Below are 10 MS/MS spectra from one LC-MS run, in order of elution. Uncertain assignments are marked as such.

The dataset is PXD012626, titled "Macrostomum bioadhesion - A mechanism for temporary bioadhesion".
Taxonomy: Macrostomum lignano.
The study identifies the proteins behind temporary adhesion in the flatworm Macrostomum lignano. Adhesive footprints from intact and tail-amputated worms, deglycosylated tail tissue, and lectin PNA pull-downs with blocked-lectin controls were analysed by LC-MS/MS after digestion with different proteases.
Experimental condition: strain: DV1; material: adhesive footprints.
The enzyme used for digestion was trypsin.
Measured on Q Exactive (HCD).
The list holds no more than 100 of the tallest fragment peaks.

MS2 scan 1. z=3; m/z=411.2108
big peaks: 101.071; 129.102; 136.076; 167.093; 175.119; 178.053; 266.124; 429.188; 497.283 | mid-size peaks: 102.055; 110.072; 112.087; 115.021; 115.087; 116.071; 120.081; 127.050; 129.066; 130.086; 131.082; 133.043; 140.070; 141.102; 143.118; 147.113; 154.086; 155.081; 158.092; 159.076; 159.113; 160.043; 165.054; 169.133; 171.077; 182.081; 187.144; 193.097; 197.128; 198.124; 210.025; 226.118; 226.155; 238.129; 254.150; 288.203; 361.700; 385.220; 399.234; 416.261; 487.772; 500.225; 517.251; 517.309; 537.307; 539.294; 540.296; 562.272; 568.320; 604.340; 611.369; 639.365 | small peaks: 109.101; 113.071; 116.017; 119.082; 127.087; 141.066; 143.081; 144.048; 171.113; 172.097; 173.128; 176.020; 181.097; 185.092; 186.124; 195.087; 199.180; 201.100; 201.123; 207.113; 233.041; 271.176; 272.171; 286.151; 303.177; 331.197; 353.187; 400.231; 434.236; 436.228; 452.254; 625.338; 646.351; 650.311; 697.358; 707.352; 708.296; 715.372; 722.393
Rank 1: [+57.0215]-HAYAQSTQIR, 0.55; or H[+57.0215]AYAQSTQIR, 0.35
These differ only in where the modification sits.
Marked peaks for the leading candidate: Q immonium (101.071); H immonium (110.072); R-17 immonium (112.087); Y immonium (136.076); y1-17 (158.092); a1 (167.093); y1 (175.119); b1 (195.087); a2 (238.129); b2 (266.124); y2-17 (271.176); y2 (288.203); y3-17 (399.234); y3 (416.261); b3 (429.188); b4 (500.225); y4 (517.309); y5 (604.340); y6-17 (715.372)

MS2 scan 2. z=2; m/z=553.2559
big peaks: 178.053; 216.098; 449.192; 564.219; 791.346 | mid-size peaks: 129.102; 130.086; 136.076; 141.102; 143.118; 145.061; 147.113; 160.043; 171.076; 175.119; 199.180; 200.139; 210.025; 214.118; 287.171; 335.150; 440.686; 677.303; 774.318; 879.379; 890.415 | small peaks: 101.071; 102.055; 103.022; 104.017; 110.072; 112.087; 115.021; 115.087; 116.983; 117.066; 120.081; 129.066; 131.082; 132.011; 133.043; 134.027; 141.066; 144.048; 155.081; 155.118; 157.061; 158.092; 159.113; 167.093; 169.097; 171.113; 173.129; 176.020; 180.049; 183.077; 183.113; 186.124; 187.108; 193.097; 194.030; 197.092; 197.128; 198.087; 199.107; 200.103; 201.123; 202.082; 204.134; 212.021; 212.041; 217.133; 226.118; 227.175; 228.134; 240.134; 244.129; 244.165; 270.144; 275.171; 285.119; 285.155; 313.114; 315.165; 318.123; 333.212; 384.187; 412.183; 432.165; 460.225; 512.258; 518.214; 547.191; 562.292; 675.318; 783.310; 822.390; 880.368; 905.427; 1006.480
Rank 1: SGAVNLN[+0.9840]NC[+57.0215]R, 0.99
Bond coverage: 8 of 9
Marked peaks: R-17 immonium (112.087); a2 (117.066); C(cam) immonium (133.043); b2 (145.061); y1-17 (158.092); y1 (175.119); b3-18 (198.087); b3 (216.098); internal-GAV (228.134); internal-AVN (285.155); a4 (287.171); b4 (315.165); y2-17 (318.123); y2 (335.150); b5-17 (412.183); y3-17 (432.165); y3 (449.192); y4-17 (547.191); y4 (564.219); y5 (677.303); y6-17 (774.318); y6 (791.346); y7 (890.415)

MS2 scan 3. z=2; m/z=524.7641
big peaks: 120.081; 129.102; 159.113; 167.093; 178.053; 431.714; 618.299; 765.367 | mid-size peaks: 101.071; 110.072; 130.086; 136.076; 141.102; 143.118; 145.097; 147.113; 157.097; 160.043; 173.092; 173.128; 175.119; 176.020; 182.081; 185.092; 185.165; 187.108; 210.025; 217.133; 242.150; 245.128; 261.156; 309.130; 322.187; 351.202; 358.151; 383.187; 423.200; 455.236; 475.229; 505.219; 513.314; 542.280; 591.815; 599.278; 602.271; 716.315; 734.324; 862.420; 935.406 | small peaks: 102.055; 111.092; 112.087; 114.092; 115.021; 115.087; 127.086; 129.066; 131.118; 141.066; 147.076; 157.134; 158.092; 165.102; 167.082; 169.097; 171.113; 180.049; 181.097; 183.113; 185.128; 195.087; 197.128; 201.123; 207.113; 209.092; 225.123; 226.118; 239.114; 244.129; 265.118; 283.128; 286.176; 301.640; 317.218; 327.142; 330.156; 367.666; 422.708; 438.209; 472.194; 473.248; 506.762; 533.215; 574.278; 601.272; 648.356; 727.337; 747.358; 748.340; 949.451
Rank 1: VSPFYH[+57.0215]NK, 0.90
Bond coverage: 7 of 7
Marked peaks: H immonium (110.072); F immonium (120.081); y1-18 (129.102); y1-17 (130.086); Y immonium (136.076); y1 (147.113); a2 (159.113); b2-18 (169.097); b2 (187.108); y2-17 (244.129); y2 (261.156); y5^2 (383.187); y6-17^2 (423.200); y6^2 (431.714); y3-17 (438.209); y3 (455.236); internal-YH[+57.0215]N (472.194); y7^2 (475.229); internal-FYH[+57.0215] (505.219); y4-17 (601.272); internal-PFYH[+57.0215] (602.271); y4 (618.299); internal-PFYH[+57.0215]N (716.315); y5-17 (748.340); y5 (765.367); y6 (862.420); y7 (949.451)

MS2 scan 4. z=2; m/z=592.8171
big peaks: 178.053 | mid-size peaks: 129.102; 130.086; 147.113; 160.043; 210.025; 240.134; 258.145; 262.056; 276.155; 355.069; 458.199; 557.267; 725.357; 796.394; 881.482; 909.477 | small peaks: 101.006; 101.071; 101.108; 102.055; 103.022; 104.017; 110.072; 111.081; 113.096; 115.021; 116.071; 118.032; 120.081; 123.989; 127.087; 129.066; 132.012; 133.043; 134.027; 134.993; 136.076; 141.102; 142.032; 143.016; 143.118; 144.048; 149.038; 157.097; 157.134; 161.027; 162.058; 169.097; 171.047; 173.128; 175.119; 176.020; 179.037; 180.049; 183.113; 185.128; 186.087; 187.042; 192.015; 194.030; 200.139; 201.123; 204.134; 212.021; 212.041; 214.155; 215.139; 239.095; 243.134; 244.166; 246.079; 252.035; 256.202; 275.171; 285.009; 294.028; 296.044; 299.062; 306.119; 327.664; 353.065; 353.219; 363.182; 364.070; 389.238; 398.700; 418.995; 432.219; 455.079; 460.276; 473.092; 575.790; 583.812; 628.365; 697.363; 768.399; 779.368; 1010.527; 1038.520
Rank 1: [+57.0215]-REDVPAAIEK, 0.25; or RE[+57.0215]DVPAAIEK, 0.25; or RED[+57.0215]VPAAIEK, 0.15
These differ only in where the modification sits.
Marked peaks for the leading candidate: K immonium (101.108); E immonium (102.055); y1-18 (129.102); y1-17 (130.086); y1 (147.113); internal-PAA (240.134); y2-18 (258.145); y2 (276.155); b5^2 (327.664); internal-PAAI (353.219); b6^2 (363.182); y3 (389.238); b7^2 (398.700); b3 (458.199); y4 (460.276); b4 (557.267); precursor-18^2 (583.812); y6 (628.365); a6 (697.363); b6 (725.357); a7 (768.399); b7-17 (779.368); b7 (796.394); a8 (881.482); b8 (909.477); a9 (1010.527); b9 (1038.520)

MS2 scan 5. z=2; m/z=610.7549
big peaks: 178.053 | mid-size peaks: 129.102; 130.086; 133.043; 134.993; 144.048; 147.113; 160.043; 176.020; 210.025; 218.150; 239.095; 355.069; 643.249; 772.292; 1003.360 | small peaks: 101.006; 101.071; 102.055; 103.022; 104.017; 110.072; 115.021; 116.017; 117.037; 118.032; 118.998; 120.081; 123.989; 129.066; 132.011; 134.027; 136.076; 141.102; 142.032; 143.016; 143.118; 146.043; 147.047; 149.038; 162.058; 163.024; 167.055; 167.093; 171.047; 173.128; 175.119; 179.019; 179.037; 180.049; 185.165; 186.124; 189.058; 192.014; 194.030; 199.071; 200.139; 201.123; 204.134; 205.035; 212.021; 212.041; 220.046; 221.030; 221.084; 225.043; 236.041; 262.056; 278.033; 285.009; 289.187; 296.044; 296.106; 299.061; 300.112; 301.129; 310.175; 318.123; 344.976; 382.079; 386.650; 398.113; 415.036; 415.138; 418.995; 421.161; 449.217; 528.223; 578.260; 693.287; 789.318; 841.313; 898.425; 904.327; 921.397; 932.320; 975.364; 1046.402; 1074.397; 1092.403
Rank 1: C[+39.9949]RDIDEC[+57.0215]AAK, 0.75
Marked peaks: E immonium (102.055); a1 (116.017); y1-18 (129.102); y1-17 (130.086); C(cam) immonium (133.043); y1 (147.113); y2-18 (200.139); y2-17 (201.123); y2 (218.150); y3 (289.187); b2 (300.112); b6^2 (386.650); b3-17 (398.113); b3 (415.138); y4 (449.217); b4 (528.223); y5 (578.260); b5 (643.249); y6 (693.287); b6 (772.292); a7 (904.327); y8 (921.397); b7 (932.320); a8 (975.364); b8 (1003.360); a9 (1046.402); b9 (1074.397)

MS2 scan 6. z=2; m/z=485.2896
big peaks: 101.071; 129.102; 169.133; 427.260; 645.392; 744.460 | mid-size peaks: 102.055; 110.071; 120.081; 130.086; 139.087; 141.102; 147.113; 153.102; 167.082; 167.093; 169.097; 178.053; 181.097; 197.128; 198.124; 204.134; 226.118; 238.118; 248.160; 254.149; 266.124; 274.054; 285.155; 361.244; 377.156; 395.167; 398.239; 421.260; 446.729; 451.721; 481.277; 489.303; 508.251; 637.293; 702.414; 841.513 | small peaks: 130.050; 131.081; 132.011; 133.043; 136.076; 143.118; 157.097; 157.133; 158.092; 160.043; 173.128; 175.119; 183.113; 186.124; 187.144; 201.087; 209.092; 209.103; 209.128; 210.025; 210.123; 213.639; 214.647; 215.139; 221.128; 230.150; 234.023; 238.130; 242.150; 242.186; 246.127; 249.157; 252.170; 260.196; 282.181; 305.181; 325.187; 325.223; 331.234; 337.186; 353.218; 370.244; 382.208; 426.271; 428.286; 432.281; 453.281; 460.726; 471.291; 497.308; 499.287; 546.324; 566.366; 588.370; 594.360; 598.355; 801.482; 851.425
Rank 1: [+57.0215]-APVGVGALTK, 0.85
Bond coverage: 9 of 9
Marked peaks: a1 (101.071); y1-18 (129.102); y1-17 (130.086); y1 (147.113); a2 (198.124); b2 (226.118); y2-18 (230.150); internal-GAL (242.150); y2 (248.160); internal-PVG (254.149); internal-GVGA (285.155); b3 (325.187); internal-PVGV (353.218); y3 (361.244); b4 (382.208); y9^2 (421.260); y4 (432.281); a5 (453.281); y5-18 (471.291); b5 (481.277); y5 (489.303); y6 (588.370); y7 (645.392); y8 (744.460); y9 (841.513)

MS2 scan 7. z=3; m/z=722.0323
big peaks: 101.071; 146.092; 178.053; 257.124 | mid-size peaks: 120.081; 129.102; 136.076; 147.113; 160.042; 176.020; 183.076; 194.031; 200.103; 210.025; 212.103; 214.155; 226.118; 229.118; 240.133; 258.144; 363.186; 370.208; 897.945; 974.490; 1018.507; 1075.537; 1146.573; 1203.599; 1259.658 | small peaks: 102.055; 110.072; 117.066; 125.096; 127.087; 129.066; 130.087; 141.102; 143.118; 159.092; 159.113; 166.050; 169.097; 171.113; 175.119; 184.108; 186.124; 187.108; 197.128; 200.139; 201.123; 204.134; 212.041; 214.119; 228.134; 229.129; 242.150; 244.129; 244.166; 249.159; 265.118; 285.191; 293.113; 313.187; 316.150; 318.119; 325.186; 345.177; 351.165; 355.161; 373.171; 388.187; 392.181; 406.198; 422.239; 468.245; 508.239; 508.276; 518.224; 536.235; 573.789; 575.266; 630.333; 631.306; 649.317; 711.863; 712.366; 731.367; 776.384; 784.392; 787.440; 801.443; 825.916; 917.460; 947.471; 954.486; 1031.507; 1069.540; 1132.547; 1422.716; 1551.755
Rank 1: [+57.0215]-AQIGSVEYLATGSVRPDSEK, 0.50
Marked peaks: a1 (101.071); E immonium (102.055); b1 (129.066); y1-18 (129.102); y1-17 (130.087); Y immonium (136.076); y1 (147.113); internal-GSV-18 (226.118); a2 (229.129); internal-GSV (244.129); b2 (257.124); y2-18 (258.144); internal-SVE (316.150); y3-18 (345.177); y3 (363.186); b3 (370.208); internal-GSVE (373.171); internal-EYL-18 (388.187); internal-VEY (392.181); internal-EYL (406.198); y11^2 (573.789); y5 (575.266); y12^2 (630.333); y13^2 (711.863); y13^2 M+1 (712.366); y6 (731.367); y14^2 (776.384); y15^2 (825.916); y17^2 (897.945); y8 (917.460); y18^2 (954.486); y9 (974.490); y10 (1075.537); y11 (1146.573); y12 (1259.658); y13 (1422.716); y14 (1551.755)

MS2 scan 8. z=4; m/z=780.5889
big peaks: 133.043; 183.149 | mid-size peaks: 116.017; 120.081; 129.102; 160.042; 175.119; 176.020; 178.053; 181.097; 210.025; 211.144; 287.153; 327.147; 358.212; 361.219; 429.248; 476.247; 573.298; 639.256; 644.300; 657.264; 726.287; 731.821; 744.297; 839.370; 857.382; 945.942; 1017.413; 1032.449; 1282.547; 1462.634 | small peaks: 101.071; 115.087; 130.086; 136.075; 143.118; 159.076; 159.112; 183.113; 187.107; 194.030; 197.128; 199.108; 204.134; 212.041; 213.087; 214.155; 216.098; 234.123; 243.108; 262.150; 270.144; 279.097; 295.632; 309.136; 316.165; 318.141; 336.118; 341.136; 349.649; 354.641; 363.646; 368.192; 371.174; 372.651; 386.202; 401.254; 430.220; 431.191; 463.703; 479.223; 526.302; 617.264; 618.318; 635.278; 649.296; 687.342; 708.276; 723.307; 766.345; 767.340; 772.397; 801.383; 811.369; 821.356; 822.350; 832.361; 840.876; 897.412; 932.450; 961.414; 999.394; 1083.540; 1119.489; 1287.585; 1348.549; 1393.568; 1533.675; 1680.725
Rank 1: REVM[+15.9949]Q[+0.9840]C[+57.0215]SLC[+57.0215]PIFAPMYSAC[+57.0215]NNPDVSR, 0.40; or REVMQC[+57.0215]SLC[+57.0215]PIFAPM[+15.9949]YSAC[+57.0215]NNPDVSR via the M+1 peak, 0.20; or REVM[+15.9949]QC[+57.0215]SLC[+57.0215]PIFAPMYSAC[+57.0215]NNPDVSR via the M+1 peak, 0.15; or REVMQC[+57.0215]SLC[+57.0215]PIFAP[+15.9949]MYSAC[+57.0215]NNPDVSR via the M+1 peak, 0.05
Marked peaks for the leading candidate: F immonium (120.081); C(cam) immonium (133.043); Y immonium (136.075); y1 (175.119); y2 (262.150); y5^2 (287.153); y3 (361.219); b3-17 (368.192); y4 (476.247); y5 (573.298); y6 (687.342); y7 (801.383); y8 (961.414); y9 (1032.449); y10 (1119.489); y11 (1282.547)

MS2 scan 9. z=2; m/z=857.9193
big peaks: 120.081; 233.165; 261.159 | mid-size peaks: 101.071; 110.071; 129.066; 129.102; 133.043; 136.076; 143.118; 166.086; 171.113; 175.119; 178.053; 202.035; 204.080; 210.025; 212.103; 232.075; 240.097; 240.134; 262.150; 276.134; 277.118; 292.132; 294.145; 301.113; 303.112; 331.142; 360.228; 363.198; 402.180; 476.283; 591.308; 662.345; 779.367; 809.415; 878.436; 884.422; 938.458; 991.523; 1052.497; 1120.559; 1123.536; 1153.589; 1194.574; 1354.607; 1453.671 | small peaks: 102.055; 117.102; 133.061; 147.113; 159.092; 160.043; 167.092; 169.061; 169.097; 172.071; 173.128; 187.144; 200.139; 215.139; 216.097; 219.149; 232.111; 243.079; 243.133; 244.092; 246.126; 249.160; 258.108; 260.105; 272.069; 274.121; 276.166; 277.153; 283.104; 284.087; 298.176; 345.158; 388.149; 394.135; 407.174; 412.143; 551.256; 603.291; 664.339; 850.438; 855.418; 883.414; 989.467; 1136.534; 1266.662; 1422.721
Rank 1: LFVC[+57.0215]AANEFADLSTR via the M+1 peak, 0.99
Bond coverage: 10 of 14
Marked peaks: E immonium (102.055); F immonium (120.081); C(cam) immonium (133.043); y1 (175.119); a2 (233.165); b2 (261.159); y2 (276.166); internal-C[+57.0215]AA (303.112); internal-VC[+57.0215]A (331.142); b3 (360.228); y3 (363.198); internal-VC[+57.0215]AA (402.180); internal-FVC[+57.0215] (407.174); y4 (476.283); y5 (591.308); y7 (809.415); y8 (938.458); y11 (1194.574); y12 (1354.607); y13 (1453.671)

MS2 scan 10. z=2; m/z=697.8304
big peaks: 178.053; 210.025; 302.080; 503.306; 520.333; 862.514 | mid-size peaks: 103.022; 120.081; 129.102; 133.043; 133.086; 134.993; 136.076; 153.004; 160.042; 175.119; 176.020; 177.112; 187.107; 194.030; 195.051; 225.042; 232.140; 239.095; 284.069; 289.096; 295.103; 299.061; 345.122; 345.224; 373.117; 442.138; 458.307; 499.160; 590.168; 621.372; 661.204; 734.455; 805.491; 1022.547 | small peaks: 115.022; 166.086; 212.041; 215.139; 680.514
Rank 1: C[+39.9949]SAAC[+57.0215]GALYLLGR, 0.70
Marked peaks: C(cam) immonium (133.043); Y immonium (136.076); y1 (175.119); y2 (232.140); b3-18 (284.069); internal-AC[+57.0215]G (289.096); b3 (302.080); a4 (345.122); y3 (345.224); b4 (373.117); y4 (458.307); b6 (590.168); y5 (621.372); b7 (661.204); y6 (734.455); y7 (805.491); y8 (862.514); y9 (1022.547)